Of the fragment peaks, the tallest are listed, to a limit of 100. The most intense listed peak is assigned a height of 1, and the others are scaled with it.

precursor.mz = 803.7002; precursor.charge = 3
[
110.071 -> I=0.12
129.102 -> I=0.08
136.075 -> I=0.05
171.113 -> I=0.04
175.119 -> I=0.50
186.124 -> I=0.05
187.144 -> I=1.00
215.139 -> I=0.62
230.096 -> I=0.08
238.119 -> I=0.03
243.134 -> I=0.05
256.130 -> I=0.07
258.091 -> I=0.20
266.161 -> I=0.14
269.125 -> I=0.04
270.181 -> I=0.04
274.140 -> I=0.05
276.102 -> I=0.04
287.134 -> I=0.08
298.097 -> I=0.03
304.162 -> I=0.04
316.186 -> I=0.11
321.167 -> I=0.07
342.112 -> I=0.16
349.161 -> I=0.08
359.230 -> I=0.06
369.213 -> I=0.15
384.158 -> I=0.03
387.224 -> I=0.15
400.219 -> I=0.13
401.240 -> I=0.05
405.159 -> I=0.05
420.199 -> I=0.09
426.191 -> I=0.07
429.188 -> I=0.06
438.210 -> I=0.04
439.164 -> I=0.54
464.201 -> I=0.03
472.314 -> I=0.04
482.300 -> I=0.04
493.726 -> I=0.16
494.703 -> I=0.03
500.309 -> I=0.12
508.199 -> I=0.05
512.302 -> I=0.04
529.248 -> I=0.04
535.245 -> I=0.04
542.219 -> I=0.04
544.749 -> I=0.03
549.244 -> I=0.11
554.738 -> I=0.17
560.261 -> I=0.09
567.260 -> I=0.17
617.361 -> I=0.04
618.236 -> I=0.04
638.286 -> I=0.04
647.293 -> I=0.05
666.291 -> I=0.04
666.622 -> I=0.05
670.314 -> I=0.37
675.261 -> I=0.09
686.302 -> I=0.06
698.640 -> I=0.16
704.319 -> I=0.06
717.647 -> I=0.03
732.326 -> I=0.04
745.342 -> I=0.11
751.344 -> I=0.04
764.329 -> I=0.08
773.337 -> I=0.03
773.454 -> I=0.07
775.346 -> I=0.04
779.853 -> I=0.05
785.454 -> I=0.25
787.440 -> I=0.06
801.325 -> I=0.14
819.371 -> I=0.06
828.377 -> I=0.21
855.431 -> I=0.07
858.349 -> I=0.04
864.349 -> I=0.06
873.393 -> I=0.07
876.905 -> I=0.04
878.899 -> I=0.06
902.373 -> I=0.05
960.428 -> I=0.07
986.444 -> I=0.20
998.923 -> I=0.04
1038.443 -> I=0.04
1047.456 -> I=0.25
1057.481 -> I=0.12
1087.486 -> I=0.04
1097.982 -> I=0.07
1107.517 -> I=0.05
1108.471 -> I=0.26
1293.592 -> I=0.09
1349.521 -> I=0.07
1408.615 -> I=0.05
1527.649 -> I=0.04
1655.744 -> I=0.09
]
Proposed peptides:
  TLTPGGHAEHDGKPFC[+57.0215]HKPC[+57.0215]Y (almost certain)
Precursor mass error: -0.1 ppm; Protein's organism: Homo sapiens; Measured neutral mass: 2408.079 Da; Order taken from the database: T1-L2, G5-E9, G12-K13, P14-F15, C20-Y21
Annotated peaks: imm H 110.071; imm Y 136.075; a(2)+ 187.144; b(2)+ 215.139; int. TPG-H2O 238.119; int. TPG 256.130; b(3)+ 316.186; y(2)+ 342.112; int. PGGH 349.161; int. LTPG 369.213; int. PFC[+57.0215] 405.159; int. PGGHA 420.199; int. C[+57.0215]HK 426.191; int. HDGK 438.210; y(3)+ 439.164; int. PFC[+57.0215]H 542.219; int. PGGHAE 549.244; y(8)++ 554.738; y(4)+ 567.260; y(10)++ 647.293; int. PFC[+57.0215]HK 670.314; y(18)+++ 698.640; y(5)+ 704.319; y(19)+++ 732.326; y(12)-H2O++ 764.329; y(12)++ 773.337; y(6)+ 864.349; y(17)++ 998.923; y(18)-H2O++ 1038.443; y(18)++ 1047.456; y(19)++ 1097.982; y(8)+ 1108.471; y(10)+ 1293.592; y(11)+ 1408.615; y(12)-H2O+ 1527.649

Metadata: The sample under study is from Homo sapiens. Recorded for this sample: clinical group: histologically normal; time: adult; material: urinary bladder; extract: basic reversed-phase peptide fractionation; method: basic reversed-phase fractionation, LTQ Orbitrap Elite; fraction: 05. Fragmentation was carried out by HCD.